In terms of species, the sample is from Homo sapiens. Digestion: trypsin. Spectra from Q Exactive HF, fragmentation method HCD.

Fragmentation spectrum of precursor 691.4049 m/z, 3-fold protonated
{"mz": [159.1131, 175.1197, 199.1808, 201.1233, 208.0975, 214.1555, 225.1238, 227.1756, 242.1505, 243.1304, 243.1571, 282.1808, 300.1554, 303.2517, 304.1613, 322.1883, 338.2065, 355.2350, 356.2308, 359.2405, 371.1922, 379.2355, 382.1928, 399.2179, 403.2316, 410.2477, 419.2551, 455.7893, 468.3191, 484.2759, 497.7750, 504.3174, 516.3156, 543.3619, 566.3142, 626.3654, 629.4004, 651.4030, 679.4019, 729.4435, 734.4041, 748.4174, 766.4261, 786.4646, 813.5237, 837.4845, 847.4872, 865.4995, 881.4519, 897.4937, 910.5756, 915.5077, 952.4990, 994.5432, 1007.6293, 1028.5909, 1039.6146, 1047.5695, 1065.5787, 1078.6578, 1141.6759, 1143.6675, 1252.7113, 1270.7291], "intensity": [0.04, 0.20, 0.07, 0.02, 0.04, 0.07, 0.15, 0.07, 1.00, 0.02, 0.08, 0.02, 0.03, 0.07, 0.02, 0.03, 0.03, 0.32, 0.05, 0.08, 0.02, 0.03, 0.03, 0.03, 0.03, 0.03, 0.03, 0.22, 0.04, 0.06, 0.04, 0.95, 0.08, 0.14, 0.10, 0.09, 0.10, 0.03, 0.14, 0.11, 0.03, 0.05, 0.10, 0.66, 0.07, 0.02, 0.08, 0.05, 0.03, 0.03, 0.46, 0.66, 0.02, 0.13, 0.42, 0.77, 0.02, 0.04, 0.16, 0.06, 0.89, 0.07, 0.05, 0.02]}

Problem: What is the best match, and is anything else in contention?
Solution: {"LMHK[+56.0262]LSVEAPPK[+56.0262]ILVER": 0.90}

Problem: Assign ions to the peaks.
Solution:
* 504.3174 = y8++
* 910.5756 = y7
* 1007.6293 = y8
* 455.7893 = y7++
* 175.1197 = y1
* 1065.5787 = b9
* 679.4019 = b5
* 994.5432 = b8
* 629.4004 = y5
* 566.3142 = b4
* 766.4261 = b6
* 516.3156 = y4
* 847.4872 = b7-H2O
* 813.5237 = y6
* 1078.6578 = y9
* 748.4174 = b6-H2O
* 865.4995 = b7
* 1047.5695 = b9-H2O
* 497.7750 = b8++
* 300.1554 = int. VEA
* 379.2355 = int. PPK[+56.0262]
* 403.2316 = y3
* 651.4030 = a5
* 382.1928 = b3
* 304.1613 = y2

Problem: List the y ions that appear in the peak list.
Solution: y1, y2, y3, y4, y5, y6, y7, y8 and y9.

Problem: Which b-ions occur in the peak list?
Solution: b3, b4, b5, b6, b7, b8 and b9.